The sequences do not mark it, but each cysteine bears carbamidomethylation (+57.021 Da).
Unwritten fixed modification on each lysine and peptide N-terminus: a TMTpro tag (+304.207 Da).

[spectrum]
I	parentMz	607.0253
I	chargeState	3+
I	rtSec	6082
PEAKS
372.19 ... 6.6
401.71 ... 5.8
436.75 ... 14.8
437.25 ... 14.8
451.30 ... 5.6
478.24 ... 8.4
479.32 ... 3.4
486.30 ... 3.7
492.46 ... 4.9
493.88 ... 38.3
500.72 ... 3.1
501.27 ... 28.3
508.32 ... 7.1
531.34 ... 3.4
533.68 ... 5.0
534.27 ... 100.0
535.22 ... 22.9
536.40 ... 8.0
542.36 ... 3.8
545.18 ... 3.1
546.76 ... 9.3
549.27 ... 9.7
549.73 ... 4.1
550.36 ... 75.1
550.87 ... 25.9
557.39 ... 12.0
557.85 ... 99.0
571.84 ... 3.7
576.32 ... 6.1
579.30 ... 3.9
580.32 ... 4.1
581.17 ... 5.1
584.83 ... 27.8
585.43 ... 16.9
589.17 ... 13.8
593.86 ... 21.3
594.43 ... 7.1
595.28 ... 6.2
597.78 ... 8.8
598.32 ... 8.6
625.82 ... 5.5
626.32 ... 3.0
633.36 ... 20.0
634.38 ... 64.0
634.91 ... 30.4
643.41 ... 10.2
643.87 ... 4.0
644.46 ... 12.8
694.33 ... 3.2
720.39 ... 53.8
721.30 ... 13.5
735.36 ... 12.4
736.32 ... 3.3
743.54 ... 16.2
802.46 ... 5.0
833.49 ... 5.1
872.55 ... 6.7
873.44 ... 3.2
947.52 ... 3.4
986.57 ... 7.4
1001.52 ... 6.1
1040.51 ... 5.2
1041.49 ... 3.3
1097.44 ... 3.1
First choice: LILVENLSVPFDR - near certain, 99%
PTMs: only the fixed ones; Chemical formula: C78[13C]7H140N18[15N]2O23; Explained intensity: 56%; Backbone bonds with an ion: 9 of 12; Measured neutral mass: 1818.054 Da; Order not fixed by the main ion series: L1-I2, F11-R13
Ion assignments: b5^2+ (436.75), y3 (437.25), b6^2+ (493.88), b2 (531.34), y4 (534.27), y4 isotope (535.22), b7^2+ (550.36), b8-H2O^2+ (584.83), b8^2+ (593.86), y5 (633.36), b9-H2O^2+ (634.38), b9^2+ (643.41), b3 (644.46), y6 (720.39), y6 isotope (721.30), b4 (743.54), y7 (833.49), b5 (872.55), b5 isotope (873.44), y8 (947.52), b6 (986.57)

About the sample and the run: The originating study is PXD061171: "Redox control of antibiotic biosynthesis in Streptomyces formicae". The specimen is from Streptomyces formicae. Recorded for this sample: material: whole-cell biomass; medium: SFM agar; time: 5 days growth. Digestion protease: trypsin. Precursors were fragmented using CID; instrument: Orbitrap Eclipse. The fragment scans are low resolution (about ±0.5 m/z).